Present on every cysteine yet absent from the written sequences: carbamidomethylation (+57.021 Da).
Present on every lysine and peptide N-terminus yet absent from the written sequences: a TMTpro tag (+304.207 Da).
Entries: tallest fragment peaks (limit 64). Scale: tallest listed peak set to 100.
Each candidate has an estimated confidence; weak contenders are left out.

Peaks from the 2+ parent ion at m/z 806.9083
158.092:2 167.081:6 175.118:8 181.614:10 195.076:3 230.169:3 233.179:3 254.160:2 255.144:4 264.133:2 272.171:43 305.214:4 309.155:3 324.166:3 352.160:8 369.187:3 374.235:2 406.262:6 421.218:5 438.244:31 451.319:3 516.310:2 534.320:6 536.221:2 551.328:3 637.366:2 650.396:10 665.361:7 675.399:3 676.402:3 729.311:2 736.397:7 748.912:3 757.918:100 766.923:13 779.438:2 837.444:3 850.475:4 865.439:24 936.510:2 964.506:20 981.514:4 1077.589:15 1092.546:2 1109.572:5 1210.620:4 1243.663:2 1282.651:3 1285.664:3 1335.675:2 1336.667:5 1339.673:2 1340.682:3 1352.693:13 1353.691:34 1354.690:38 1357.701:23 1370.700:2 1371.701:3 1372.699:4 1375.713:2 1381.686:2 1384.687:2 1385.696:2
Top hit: TQMAEVLPS(+79.97)PR (confidence 0.99)
Chemical formula: C60[13C]7H115N16[15N]2O23PS | Theoretical neutral mass: 1611.8016 Da | Precursor error: +0.3 ppm | Cleavages seen: 9 of 10 | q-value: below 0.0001 | Neutral mass: 1611.802 Da
Peak annotations: 158.092 (y(1)-NH3) | 175.118 (y(1)) | 254.160 (y(2)-H2O) | 255.144 (y(2)-NH3) | 272.171 (y(2)) | 305.214 (cleaved tag) | 406.262 (b(1)) | 438.244 (y(4)-H3PO4) | 516.310 (b(2)-H2O) | 534.320 (b(2)) | 536.221 (y(4)) | 551.328 (y(5)-H3PO4) | 637.366 (a(3)) | 650.396 (y(6)-H3PO4) | 665.361 (b(3)) | 736.397 (b(4)) | 757.918 (p-H3PO4++) | 779.438 (y(7)-H3PO4) | 837.444 (a(5)) | 850.475 (y(8)-H3PO4) | 865.439 (b(5)) | 936.510 (a(6)) | 964.506 (b(6)) | 981.514 (y(9)-H3PO4) | 1077.589 (b(7)) | 1109.572 (y(10)-H3PO4) | 1243.663 (b(9)-H3PO4)

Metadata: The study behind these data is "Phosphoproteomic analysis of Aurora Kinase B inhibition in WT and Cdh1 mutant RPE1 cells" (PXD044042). Organism of origin: Homo sapiens. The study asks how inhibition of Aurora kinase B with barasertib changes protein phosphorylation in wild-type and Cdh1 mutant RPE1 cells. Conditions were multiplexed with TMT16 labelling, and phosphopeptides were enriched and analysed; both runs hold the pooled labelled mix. Conditions of this sample: strain: RPE1; material: cells; tmt mix: wild type and Cdh1 mutant, barasertib and untreated. Cleavage enzyme: trypsin. Fragmentation by HCD; spectra measured on Orbitrap Eclipse.